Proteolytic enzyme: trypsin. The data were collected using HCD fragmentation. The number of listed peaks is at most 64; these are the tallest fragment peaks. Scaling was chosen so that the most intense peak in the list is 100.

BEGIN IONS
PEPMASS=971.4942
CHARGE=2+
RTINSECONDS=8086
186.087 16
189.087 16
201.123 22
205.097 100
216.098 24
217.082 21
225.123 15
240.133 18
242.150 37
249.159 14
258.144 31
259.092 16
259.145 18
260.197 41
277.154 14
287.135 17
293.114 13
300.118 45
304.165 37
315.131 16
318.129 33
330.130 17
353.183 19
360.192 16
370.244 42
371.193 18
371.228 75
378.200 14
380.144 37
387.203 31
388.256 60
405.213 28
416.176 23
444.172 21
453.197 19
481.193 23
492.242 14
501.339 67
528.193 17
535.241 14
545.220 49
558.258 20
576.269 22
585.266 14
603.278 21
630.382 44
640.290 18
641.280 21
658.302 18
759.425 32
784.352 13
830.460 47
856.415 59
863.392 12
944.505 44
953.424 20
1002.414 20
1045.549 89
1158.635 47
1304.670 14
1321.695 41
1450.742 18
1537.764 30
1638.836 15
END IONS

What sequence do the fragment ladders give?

The precursor's neutral mass is 1940.974 Da, given m/z 971.4942 and charge 2+.

y fragments, read from the C-terminus, starting with one water and one proton (19.018):
y2 260.197: +241.179 = possibly K + L/I
y3 388.256: +128.059 = Q
y4 501.339: +113.083 = L/I
y5 630.382: +129.043 = E
y6 759.425: +129.043 = E
y7 830.460: +71.035 = A
y8 944.505: +114.045 = N
y9 1045.549: +101.044 = T
y10 1158.635: +113.086 = L/I
y11 1321.695: +163.060 = Y
y12 1450.742: +129.047 = E
y13 1537.764: +87.022 = S
Gap between the last y ion and the whole peptide (MH+): 404.22 = an unresolved gap

b series read N-terminus first; origin at a proton (1.007):
b2 205.097: +204.090 = possibly F + G
b3 304.165: +99.068 = V
b4 405.213: +101.048 = T
b5 492.242: +87.029 = S
b7 784.352: +292.110 = possibly E + Y

So far the sequence reads (204.090 Da)VTSEYLTNAEELQ(241.179 Da), with masses in place of the unread parts. L = Leu or Ile.

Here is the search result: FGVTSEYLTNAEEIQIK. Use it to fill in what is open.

204.090 Da is FG, whose residues add up to 204.090.
241.179 Da is IK, whose residues add up to 241.179.
Calculated mass 1940.973 Da; observed 1940.974 Da.

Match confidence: confident, 99%
Annotation: 186.087 = int NA | 189.087 = int TS | 201.123 = int VT | 205.097 = b2 | 216.098 = int TN | 217.082 = int SE | 240.133 = int GVT-H2O | 242.150 = int IQ | 249.159 = int YL-CO | 258.144 = int GVT | 259.092 = int EE | 260.197 = y2 | 277.154 = int YL | 287.135 = int TNA | 293.114 = int EY | 300.118 = int TSE-H2O | 304.165 = b3 | 315.131 = int NAE | 318.129 = int TSE | 330.130 = int AEE | 353.183 = int EIQ-H2O | 360.192 = int YLT-H2O | 370.244 = y3-H2O | 371.193 = int EIQ | 371.228 = y3-NH3 | 378.200 = int YLT | 380.144 = int SEY | 387.203 = b4-H2O | 388.256 = y3 | 405.213 = b4 | 416.176 = int TNAE | 444.172 = int NAEE | 481.193 = int TSEY | 492.242 = b5 | 501.339 = y4 | 603.278 = b6-H2O | 630.382 = y5 | 759.425 = y6 | 784.352 = b7 | 830.460 = y7 | 944.505 = y8 | 1045.549 = y9 | 1158.635 = y10 | 1304.670 = y11-NH3 | 1321.695 = y11 | 1450.742 = y12 | 1537.764 = y13